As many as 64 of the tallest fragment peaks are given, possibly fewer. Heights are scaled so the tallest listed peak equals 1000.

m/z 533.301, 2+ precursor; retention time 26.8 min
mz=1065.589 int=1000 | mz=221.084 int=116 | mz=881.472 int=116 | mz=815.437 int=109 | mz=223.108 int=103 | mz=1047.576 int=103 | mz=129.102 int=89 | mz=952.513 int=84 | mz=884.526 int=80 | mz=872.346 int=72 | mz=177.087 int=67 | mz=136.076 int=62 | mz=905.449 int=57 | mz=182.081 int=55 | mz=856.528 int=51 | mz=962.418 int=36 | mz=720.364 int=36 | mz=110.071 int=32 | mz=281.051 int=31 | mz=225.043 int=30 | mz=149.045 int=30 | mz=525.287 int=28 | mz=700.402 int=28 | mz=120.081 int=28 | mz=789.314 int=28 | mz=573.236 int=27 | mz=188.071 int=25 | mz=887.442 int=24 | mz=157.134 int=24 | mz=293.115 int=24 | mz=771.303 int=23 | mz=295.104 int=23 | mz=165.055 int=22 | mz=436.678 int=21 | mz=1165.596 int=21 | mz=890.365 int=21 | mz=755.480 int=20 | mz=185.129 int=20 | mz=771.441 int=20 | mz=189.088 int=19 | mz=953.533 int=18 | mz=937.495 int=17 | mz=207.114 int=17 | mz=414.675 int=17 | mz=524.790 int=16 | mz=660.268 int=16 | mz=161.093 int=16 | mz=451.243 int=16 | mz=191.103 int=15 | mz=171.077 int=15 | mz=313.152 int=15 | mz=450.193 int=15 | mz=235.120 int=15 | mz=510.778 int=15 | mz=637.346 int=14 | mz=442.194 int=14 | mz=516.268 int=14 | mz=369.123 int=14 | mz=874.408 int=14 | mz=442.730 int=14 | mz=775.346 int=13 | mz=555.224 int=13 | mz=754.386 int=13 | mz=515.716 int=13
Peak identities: y1 at 182.081; y7 at 881.472; y8 at 952.513; b2 at 185.129; b7 at 755.480; b8 at 884.526; y2-H2O at 293.115; a2 at 157.134; a8 at 856.528; prec-NH3^2+ at 524.790; imm Y at 136.076
Top candidate: LAKKLNSEY - firm
Matched intensity: 17% | Backbone bonds with an ion: 4 of 8 | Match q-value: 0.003 | Protein: Serine/threonine-protein kinase Nek9 (NEK9, Q8TD19) | Organism: Homo sapiens | Stretches of unproven order: K3-S7

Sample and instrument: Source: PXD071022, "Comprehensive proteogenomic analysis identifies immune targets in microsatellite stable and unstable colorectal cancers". The specimen is from Homo sapiens. Sample conditions: material: primary tumor tissue (colon); clinical group: colorectal adenocarcinoma; extract: HLA class I peptides (W6/32 immunoprecipitation). Keep in mind that nobody digested this sample with a protease before measuring it. Note that the instrument was Orbitrap Ascend.